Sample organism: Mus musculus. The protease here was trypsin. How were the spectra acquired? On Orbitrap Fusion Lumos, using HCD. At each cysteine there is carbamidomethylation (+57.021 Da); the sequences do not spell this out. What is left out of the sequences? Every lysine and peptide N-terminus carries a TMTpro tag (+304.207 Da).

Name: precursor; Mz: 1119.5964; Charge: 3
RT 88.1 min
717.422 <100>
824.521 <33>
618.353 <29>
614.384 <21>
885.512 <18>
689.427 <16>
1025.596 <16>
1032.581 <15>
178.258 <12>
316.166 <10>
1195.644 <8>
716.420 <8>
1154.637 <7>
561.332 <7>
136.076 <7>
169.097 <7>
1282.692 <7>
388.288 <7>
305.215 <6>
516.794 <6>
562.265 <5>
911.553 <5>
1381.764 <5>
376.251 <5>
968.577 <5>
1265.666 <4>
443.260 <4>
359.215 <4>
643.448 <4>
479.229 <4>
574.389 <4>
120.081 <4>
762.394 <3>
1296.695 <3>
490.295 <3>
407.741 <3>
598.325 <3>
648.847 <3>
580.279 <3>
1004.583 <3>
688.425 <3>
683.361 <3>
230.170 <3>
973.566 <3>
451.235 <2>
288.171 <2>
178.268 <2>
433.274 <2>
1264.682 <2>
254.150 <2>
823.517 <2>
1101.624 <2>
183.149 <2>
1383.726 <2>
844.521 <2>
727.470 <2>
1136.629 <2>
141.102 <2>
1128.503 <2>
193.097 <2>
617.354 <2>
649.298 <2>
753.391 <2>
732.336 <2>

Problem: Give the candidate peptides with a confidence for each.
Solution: AGGAGVPAFYTSTGYGTLVQEGGSPIKY (confidence 99%)

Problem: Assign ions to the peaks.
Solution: y2+ +KY (614.384), y3+ +I (727.470), y4+ +P (824.521), y5+ +S (911.553), y6+ +G (968.577), y7+ +G (1025.596), y8+ +E (1154.637), y9+ +Q (1282.692), y10+ +V (1381.764), b1+ +A (376.251), b2+ +G (433.274), b3+ +G (490.295), b4+ +A (561.332), b5+ +G (618.353), b6+ +V (717.422), b8+ +PA (885.512), b9+ +F (1032.581), b10+ +Y (1195.644), b11+ +T (1296.695), b12+ +S (1383.726), y8-H2O+ (1136.629), y9-H2O+ (1264.682), y9-NH3+ (1265.666), a6+ (689.427), a9+ (1004.583), int(PA-CO) (141.102), int(PA) (169.097), int(GVP) (254.150), int(PAF) (316.166), int(PAFY) (479.229), int(PAFYT) (580.279), int(PIK) (643.448), Imm-F (120.081), Imm-Y (136.076), whole tag (305.215)